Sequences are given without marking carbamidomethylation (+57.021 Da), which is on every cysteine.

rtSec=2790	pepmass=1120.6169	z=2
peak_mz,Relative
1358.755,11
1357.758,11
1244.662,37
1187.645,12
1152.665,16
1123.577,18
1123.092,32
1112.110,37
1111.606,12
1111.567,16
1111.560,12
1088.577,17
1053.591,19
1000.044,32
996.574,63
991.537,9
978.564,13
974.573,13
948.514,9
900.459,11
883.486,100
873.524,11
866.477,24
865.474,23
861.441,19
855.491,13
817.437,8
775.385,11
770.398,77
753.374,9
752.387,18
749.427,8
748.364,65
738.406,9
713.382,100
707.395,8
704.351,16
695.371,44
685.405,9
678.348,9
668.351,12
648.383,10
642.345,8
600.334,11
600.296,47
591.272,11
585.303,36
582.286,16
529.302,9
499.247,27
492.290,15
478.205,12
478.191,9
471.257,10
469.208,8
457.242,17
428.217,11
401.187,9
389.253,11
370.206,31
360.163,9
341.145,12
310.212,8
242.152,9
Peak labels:
y(3) +FYK	457.24
y(5) +GA	585.30
y(6) +Y	748.36
y(7) +I	861.44
y(9) +NL	1088.58
y(10) +V	1187.65
y(11) +G	1244.66
y(12) +L	1357.76
y(18) 2+	1000.04
b(2) +LQ	242.15
b(3) +Q	370.21
b(4) +E	499.25
b(5) +T	600.30
b(6) +L	713.38
b(7) +G	770.40
b(8) +I	883.49
b(9) +L	996.57
b(10) +G	1053.59
b(11) +V	1152.67
y(18)-NH3 2+	991.54
b(5)-H2O	582.29
b(6)-H2O	695.37
b(7)-H2O	752.39
b(7)-NH3	753.37
b(8)-H2O	865.47
b(9)-H2O	978.56
a(4)	471.26
a(8)	855.49
precursor-H2O 2+	1111.61
precursor-NH3 2+	1112.11
b(8)-H2O 13C	866.48
y(12) 13C	1358.76
Peptide call: LQQETLGILGVNLIYGAFYK
ID confidence: 0.99
PTMs: none | Formula: C106H166N24O29 | Calculated mass: 2239.2253 Da | Intensity explained: 73% | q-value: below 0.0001 | Order not fixed by the main ion series: L1-Q2, N12-L13, G16-A17, F18-K20

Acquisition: The sample was sourced from Flavobacterium sp. F52. Sample details: strain: DSM2064 (UW101); material: whole cells; medium: minimal A medium with xyloglucan. Proteins were proteolysed with trypsin. MS used: Orbitrap Fusion.